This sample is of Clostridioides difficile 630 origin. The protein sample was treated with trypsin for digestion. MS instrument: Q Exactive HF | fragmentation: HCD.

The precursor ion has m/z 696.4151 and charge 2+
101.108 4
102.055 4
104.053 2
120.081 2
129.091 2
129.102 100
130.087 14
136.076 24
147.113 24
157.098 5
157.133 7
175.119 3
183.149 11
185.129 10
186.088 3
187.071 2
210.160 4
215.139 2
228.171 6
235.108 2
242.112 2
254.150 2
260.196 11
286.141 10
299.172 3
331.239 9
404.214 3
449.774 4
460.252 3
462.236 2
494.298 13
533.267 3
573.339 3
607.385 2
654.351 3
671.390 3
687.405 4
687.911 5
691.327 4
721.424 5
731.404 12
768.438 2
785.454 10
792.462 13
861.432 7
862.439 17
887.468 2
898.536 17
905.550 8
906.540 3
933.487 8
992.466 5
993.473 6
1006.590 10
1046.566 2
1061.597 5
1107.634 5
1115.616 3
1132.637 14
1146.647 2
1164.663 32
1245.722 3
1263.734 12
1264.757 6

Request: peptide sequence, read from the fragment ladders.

Taking the precursor at m/z 696.4151 with its charge of 2+, we get a neutral mass of 1390.816 Da.

y series, C-terminal residue first, counted from water plus a proton (19.018):
y1 147.113: +128.095 = K
y2 260.196: +113.083 = L/I
y3 331.239: +71.043 = A
y4 494.298: +163.059 = Y
y5 607.385: +113.087 = L/I
y6 721.424: +114.039 = N
y7 792.462: +71.038 = A
y8 905.550: +113.088 = L/I
y9 1006.590: +101.040 = T
y10 1107.634: +101.044 = T
y11 1164.663: +57.029 = G
y12 1263.734: +99.071 = V
Taking the last y ion from MH+ leaves 128.09 = K

With a proton (1.007) as the starting point, the b ladder from the N-terminus reads:
b2 228.171: +227.164 = a gap that could be K + V
b 785.454: +557.283 = a gap, not read here
b 898.536: +113.082 = L/I
b 1061.597: +163.061 = Y
b 1132.637: +71.040 = A
b 1245.722: +113.085 = L/I
Between the last b ion and the whole peptide (MH+ - H2O): 128.09 = K

The spectrum matches KVGTTIANIYAIK, whose calculated mass is 1390.818 Da. The masses do not tell L from I, so that choice is not read from the ladders.

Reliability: secure, 99%
Fragment ions: 101.108 = a1+, 129.102 = y1-H2O+, 130.087 = y1-NH3+, 136.076 = immonium Y, 147.113 = y1+, 157.133 = int. IA-CO, 185.129 = int. IA, 186.088 = int. AN, 210.160 = b2-H2O+, 215.139 = int. TI, 228.171 = b2+, 235.108 = int. YA, 260.196 = y2+, 299.172 = int. IAN, 331.239 = y3+, 449.774 = b9++, 462.236 = int. ANIY, 494.298 = y4+, 607.385 = y5+, 687.405 = precursor-H2O++, 687.911 = precursor-NH3++, 721.424 = y6+, 785.454 = b8+, 792.462 = y7+, 898.536 = b9+, 905.550 = y8+, 1006.590 = y9+, 1061.597 = b10+, 1107.634 = y10+, 1115.616 = b11-NH3+, 1132.637 = b11+, 1146.647 = y11-H2O+, 1164.663 = y11+, 1245.722 = b12+, 1263.734 = y12+
Likely co-fragmented peptide: VGEIMGISAEAGEK, charge 2, m/z 695.85; its peaks: 157.098 = b2+, 286.141 = b3+, 404.214 = y4+, 691.327 = y7+, 861.432 = y9+, 992.466 = y10+